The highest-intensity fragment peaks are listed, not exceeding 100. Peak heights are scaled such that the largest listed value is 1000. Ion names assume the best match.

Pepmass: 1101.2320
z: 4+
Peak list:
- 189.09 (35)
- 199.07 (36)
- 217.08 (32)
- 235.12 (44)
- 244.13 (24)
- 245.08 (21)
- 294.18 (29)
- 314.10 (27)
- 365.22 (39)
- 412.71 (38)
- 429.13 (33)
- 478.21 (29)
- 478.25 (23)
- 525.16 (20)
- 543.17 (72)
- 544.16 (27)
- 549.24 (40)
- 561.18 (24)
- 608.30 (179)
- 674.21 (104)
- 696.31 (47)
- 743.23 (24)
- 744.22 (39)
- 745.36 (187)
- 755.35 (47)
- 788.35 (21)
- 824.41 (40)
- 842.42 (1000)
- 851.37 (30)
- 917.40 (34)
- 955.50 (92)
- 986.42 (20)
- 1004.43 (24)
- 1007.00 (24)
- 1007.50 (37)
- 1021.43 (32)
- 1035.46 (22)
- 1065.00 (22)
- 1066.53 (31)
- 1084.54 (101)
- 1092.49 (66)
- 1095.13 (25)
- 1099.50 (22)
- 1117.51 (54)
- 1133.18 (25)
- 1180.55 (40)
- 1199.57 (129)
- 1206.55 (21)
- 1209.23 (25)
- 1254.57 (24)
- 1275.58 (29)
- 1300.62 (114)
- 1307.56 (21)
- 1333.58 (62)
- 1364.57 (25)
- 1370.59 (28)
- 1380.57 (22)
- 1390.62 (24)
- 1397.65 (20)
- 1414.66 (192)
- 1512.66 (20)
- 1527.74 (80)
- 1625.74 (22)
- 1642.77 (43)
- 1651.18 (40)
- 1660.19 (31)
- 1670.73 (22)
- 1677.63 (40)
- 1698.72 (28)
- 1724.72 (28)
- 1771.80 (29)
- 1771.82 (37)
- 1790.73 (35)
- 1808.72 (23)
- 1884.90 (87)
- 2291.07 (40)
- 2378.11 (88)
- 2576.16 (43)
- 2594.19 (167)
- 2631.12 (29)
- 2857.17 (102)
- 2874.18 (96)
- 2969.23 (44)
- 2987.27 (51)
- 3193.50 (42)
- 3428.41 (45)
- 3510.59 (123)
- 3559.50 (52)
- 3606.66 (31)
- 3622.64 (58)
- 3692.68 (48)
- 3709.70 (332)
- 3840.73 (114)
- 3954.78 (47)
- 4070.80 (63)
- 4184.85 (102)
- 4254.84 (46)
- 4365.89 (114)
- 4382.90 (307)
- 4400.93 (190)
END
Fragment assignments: 189.09 a2+, 199.07 b2-H2O+, 217.08 b2+, 235.12 internal PH, 244.13 internal DK, 245.08 internal DE, 294.18 y2+, 314.10 b3-H2O+, 365.22 y3+, 412.71 y8-H2O++, 429.13 b4-H2O+, 478.21 internal PHGGE, 478.25 y9++, 543.17 b5-H2O+, 544.16 b5-NH3+, 549.24 internal PHGGEA, 561.18 b5+, 608.30 y6+, 674.21 b6-H2O+, 745.36 y7+, 824.41 y8-H2O+, 842.42 y8+, 955.50 y9+, 1007.00 y18++, 1007.50 y18++ iso1, 1066.53 y10-H2O+, 1084.54 y10+, 1180.55 y21-H2O++, 1199.57 y11+, 1300.62 y12+, 1380.57 b24++, 1397.65 y25++, 1414.66 y13+, 1527.74 y14+, 1625.74 y15-NH3+, 1642.77 y15+, 1651.18 b29-NH3++, 1677.63 b15-H2O+, 1771.82 y16+, 1790.73 b16-H2O+, 1808.72 b16+, 1884.90 y17+, 2291.07 y20+, 2378.11 y21+, 2576.16 y23-H2O+, 2594.19 y23+, 2631.12 b23+, 2857.17 b25-H2O+, 3510.59 y31+, 3606.66 y32-NH3+, 3692.68 y33-H2O+, 4070.80 y36+, 4254.84 y38-H2O+
Top candidate: ESDDNMSLNSDRDESISESYDKLEDINTDELPHGGEAFK [99%]
Modifications: none
Formula: C181H277N49O77S
Calculated mass: 4400.8987 Da
Precursor mass error: +0.1 ppm
Explained intensity: 61%
Backbone bonds with an ion: 23 of 38
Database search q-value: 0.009
Source protein: Nucleoporin NUP159 (NUP159, P40477)
Location: 1059-1097

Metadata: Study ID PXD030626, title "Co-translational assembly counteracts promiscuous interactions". Sample organism: Saccharomyces cerevisiae. Conditions of this sample: material: affinity pull-down eluate. Digestion enzyme: trypsin. The instrument was Orbitrap Fusion Lumos. The software merged each recognised isotope cluster into one peak at charge 1.